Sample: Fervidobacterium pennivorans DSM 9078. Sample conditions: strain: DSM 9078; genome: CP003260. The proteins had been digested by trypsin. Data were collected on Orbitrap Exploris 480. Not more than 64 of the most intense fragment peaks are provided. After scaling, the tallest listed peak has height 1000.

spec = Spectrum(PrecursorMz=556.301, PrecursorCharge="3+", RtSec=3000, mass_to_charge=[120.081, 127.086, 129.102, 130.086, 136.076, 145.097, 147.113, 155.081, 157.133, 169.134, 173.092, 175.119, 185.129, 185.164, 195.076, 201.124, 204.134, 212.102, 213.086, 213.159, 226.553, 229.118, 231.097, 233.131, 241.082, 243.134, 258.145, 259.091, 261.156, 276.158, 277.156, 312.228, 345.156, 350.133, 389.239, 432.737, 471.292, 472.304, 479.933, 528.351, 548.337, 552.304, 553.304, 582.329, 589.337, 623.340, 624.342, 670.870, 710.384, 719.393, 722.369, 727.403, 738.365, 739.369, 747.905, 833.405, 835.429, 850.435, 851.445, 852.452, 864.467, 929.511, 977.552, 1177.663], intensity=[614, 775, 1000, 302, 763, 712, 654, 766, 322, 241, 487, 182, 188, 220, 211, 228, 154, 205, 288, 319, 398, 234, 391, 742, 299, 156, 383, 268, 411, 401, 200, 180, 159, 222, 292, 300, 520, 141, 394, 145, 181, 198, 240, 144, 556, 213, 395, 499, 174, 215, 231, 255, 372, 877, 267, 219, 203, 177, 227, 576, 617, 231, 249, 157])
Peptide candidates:
- ATGPYSLIHQQPLGGK (confidence 0.99)
Modified residues: none | Formula: C75H119N21O22 | Theoretical neutral mass: 1665.8839 Da | Explained intensity: 44% | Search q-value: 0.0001 | From protein: DNA-directed RNA polymerase subunit beta (rpoB, H9UF09) | Precursor neutral mass: 1665.881 Da
Peak annotations: 147.113: y(1), 204.134: y(2), 261.156: y(3), 471.292: y(5), 727.403: y(7), 864.467: y(8), 432.737: y(8)^2+, 977.552: y(9), 1177.663: y(11), 589.337: y(11)^2+, 670.870: y(12)^2+, 719.393: y(13)^2+, 479.933: y(13)^3+, 747.905: y(14)^2+, 173.092: b(2), 129.102: y(1)-H2O, 130.086: y(1)-NH3, 582.329: y(6)-NH3, 710.384: y(7)-NH3, 155.081: b(2)-H2O, 212.102: b(3)-H2O, 145.097: a(2), 136.076: imm(Y)